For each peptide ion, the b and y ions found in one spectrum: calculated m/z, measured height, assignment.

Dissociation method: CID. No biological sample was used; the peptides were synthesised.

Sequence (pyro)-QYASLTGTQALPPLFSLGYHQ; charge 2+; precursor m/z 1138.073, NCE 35
504.220:1% = y4
647.304:2% = b6
704.336:3% = y6
805.373:2% = b8
851.405:3% = y7
921.991:1% = y17^2
933.431:2% = b9
965.507:2% = y18^2
1004.468:24% = b10
1061.542:1% = y9
1065.039:1% = b20^2
1082.557:1% = y20^2
1117.552:35% = b11
1158.594:100% = y10
1271.678:5% = y11
1342.715:4% = y12
1571.822:2% = y14
1628.843:1% = y15

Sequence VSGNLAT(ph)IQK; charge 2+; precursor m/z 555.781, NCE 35
187.108:12% = b2
244.129:4% = b3
275.171:15% = y2
320.657:1% = y5^2
358.172:15% = b4
388.255:17% = y3
434.220:13% = y7^2
462.731:36% = y8^2
471.256:64% = b5
506.247:37% = y9^2
542.293:56% = b6
569.269:44% = y4
640.307:100% = y5
723.307:4% = b7
753.391:22% = y6
836.391:5% = b8
867.434:44% = y7
924.455:44% = y8
964.450:16% = b9
1011.487:13% = y9

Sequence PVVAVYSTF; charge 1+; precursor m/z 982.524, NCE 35
296.197:6% = b3
367.234:32% = b4
466.302:80% = b5
517.229:3% = y4
616.298:9% = y5
629.366:100% = b6
687.335:7% = y6
716.398:70% = b7
786.403:9% = y7
817.445:36% = b8

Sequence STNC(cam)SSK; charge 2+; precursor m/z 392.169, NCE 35
147.113:2% = y1
189.087:31% = b2
234.145:3% = y2
298.129:5% = y5^2
303.130:2% = b3
321.177:6% = y3
348.653:9% = y6^2
463.161:9% = b4
481.208:12% = y4
595.250:100% = y5
637.225:2% = b6
696.298:3% = y6

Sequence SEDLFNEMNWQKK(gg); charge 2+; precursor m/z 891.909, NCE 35
261.156:8% = y1
332.109:16% = b3
389.251:30% = y2
445.193:9% = b4
474.740:2% = y6^2
517.309:12% = y3
592.261:10% = b5
596.282:2% = y8^2
669.817:8% = y9^2
703.389:31% = y4
706.304:6% = b6
726.359:21% = y10^2
761.835:12% = b12^2
783.872:23% = y11^2
817.432:42% = y5
835.347:100% = b7
948.472:34% = y6
966.387:10% = b8
1077.515:22% = y7
1080.430:14% = b9
1191.557:46% = y8
1266.510:9% = b10
1338.626:20% = y9
1394.568:8% = b11
1451.710:1% = y10
1522.663:10% = b12
1566.737:1% = y11

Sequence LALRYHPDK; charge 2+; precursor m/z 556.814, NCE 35
185.128:1% = b2
262.140:4% = y2
359.193:35% = y3
377.722:5% = b6^2
426.248:4% = b7^2
454.314:5% = b4
464.754:5% = y7^2
483.761:64% = b8^2
496.251:3% = y4
500.272:6% = y8^2
617.377:4% = b5
659.315:3% = y5
754.436:100% = b6
815.416:1% = y6
851.489:2% = b7
928.500:1% = y7
966.516:13% = b8

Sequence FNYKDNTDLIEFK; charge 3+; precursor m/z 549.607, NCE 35
262.119:2% = b2
268.658:3% = y4^2
277.142:11% = b4^2
294.181:45% = y2
325.200:11% = y5^2
334.656:3% = b5^2
382.713:13% = y6^2
391.677:5% = b6^2
423.224:43% = y3
425.182:15% = b3
433.237:33% = y7^2
442.201:47% = b7^2
490.258:30% = y8^2
499.714:92% = b8^2
536.308:100% = y4
553.277:5% = b4
556.256:11% = b9^2
611.819:4% = y10^2
612.798:16% = b10^2
649.392:85% = y5
677.320:23% = b11^2
693.351:10% = y11^2
750.372:18% = y12^2
750.854:13% = b12^2
764.419:83% = y6
782.347:14% = b6
865.467:8% = y7
883.394:9% = b7
979.509:1% = y8
998.421:6% = b8
1094.536:3% = y9
1111.505:3% = b9

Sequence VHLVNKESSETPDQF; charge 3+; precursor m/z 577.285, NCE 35
166.086:2% = y1
294.145:1% = y2
454.253:2% = b8^2
506.225:9% = y4
562.291:10% = b10^2
563.330:8% = b5
607.272:4% = y5
612.815:24% = b11^2
661.341:1% = b12^2
718.854:11% = b13^2
782.884:100% = b14^2

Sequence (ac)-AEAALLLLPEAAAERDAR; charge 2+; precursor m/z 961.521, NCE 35
314.135:40% = b3
361.183:5% = y3
385.172:69% = b4
498.256:76% = b5
517.284:7% = y4
543.270:5% = y10^2
599.812:4% = y11^2
611.340:51% = b6
646.327:1% = y5
656.354:5% = y12^2
712.896:5% = y13^2
717.364:3% = y6
724.424:16% = b7
769.438:5% = y14^2
788.401:3% = y7
804.957:3% = y15^2
837.508:4% = b8
838.946:2% = b16^2
840.476:28% = y16^2
859.438:23% = y8
904.997:3% = y17^2
934.561:1% = b9
988.481:1% = y9
1085.533:46% = y10
1198.617:14% = y11
1311.702:11% = y12
1424.786:5% = y13
1537.870:1% = y14
1561.858:3% = b15
1676.885:100% = b16
1679.944:2% = y16
1747.922:5% = b17

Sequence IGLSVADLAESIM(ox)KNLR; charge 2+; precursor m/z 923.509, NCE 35
402.246:17% = y3
530.341:25% = y4
539.290:17% = y9^2
595.832:17% = y10^2
656.361:33% = b7
677.376:33% = y5
688.864:17% = y12^2
738.398:17% = y13^2
769.445:8% = b8
781.914:42% = y14^2
790.460:25% = y6
838.456:25% = y15^2
866.967:25% = y16^2
877.492:92% = y7
969.525:17% = b10
1006.535:75% = y8
1077.572:100% = y9
1190.656:83% = y10
1305.683:50% = y11
1376.720:67% = y12

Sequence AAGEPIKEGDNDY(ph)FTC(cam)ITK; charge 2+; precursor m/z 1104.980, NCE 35
521.275:6% = y4
539.282:6% = b6
622.323:9% = y5
667.377:4% = b7
707.273:1% = y11^2
720.788:1% = b13^2
769.391:7% = y6
771.795:1% = y12^2
794.322:1% = b14^2
796.420:13% = b8
835.842:14% = y13^2
844.846:1% = b15^2
853.441:5% = b9
892.384:14% = y14^2
924.861:4% = b16^2
940.910:100% = y15^2
968.468:39% = b10
981.403:1% = b17^2
1005.432:3% = y16^2
1012.421:25% = y7
1031.927:3% = b18^2
1033.943:41% = y17^2
1069.461:5% = y18^2
1082.511:7% = b11
1127.448:9% = y8
1197.538:14% = b12
1241.491:42% = y9
1356.518:8% = y10
1413.539:37% = y11
1440.568:7% = b13
1542.582:10% = y12
1587.636:8% = b14
1670.677:18% = y13
1688.684:6% = b15
1783.761:3% = y14
1848.715:5% = b16
1880.814:2% = y15
1961.799:7% = b17

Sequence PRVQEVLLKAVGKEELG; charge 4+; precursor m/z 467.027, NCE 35
189.123:3% = y2
241.148:7% = b4^2
254.161:7% = b2
305.669:25% = b5^2
310.847:1% = y9^3
316.666:2% = y6^2
353.230:4% = b3
355.203:27% = b6^2
366.200:4% = y7^2
378.905:10% = b10^3
386.236:4% = y11^3
401.719:8% = y8^2
411.745:19% = b7^2
419.259:6% = y12^3
430.935:5% = b12^3
447.209:9% = y4
481.288:9% = b4
504.959:3% = y14^3
516.647:9% = b14^3
522.308:24% = y10^2
532.335:10% = b9^2
537.982:12% = y15^3
559.661:16% = b15^3
567.853:9% = b10^2
575.304:3% = y5
578.850:100% = y11^2
590.016:7% = y16^3
597.356:24% = b16^3
610.331:29% = b5
617.388:17% = b11^2
628.385:32% = y12^2
632.325:29% = y6
645.898:5% = b12^2
692.906:17% = y13^2
709.399:12% = b6
709.946:7% = b13^2
731.393:11% = y7
756.935:2% = y14^2
802.430:11% = y8
806.469:1% = y15^2
822.483:8% = b7
838.988:1% = b15^2
930.525:1% = y9
935.567:10% = b8

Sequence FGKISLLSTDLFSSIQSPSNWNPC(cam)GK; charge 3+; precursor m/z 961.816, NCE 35
333.192:4% = b3
364.165:6% = y3
446.276:5% = b4
461.218:42% = y4
481.711:1% = y8^2
530.237:16% = y9^2
531.795:5% = b10^2
533.308:7% = b5
573.753:9% = y10^2
575.261:22% = y5
588.337:2% = b11^2
637.783:10% = y11^2
646.392:10% = b6
661.871:5% = b12^2
694.325:5% = y12^2
705.387:4% = b13^2
737.841:5% = y13^2
748.903:7% = b14^2
759.476:22% = b7
761.340:19% = y6
781.357:9% = y14^2
805.445:14% = b15^2
846.508:14% = b8
854.891:5% = y15^2
869.475:37% = b16^2
875.383:9% = y7
911.433:3% = y16^2
912.991:36% = b17^2
947.556:9% = b9
968.947:3% = y17^2
1005.033:6% = b19^2
1019.470:5% = y18^2
1059.468:100% = y9
1062.055:24% = b20^2
1062.583:23% = b10
1119.528:6% = y20^2
1146.500:92% = y10
1155.094:22% = b21^2
1175.667:12% = b11
1212.116:78% = b22^2
1219.586:7% = y22^2
1260.642:4% = b23^2
1274.558:35% = y11
1276.129:9% = y23^2
1322.735:12% = b12
1340.176:1% = y24^2
1340.657:14% = b24^2
1369.168:5% = b25^2
1387.642:4% = y12
1409.767:6% = b13
1474.674:5% = y13
1496.800:6% = b14
1561.706:4% = y14
1609.884:7% = b15
1737.942:6% = b16
1824.974:6% = b17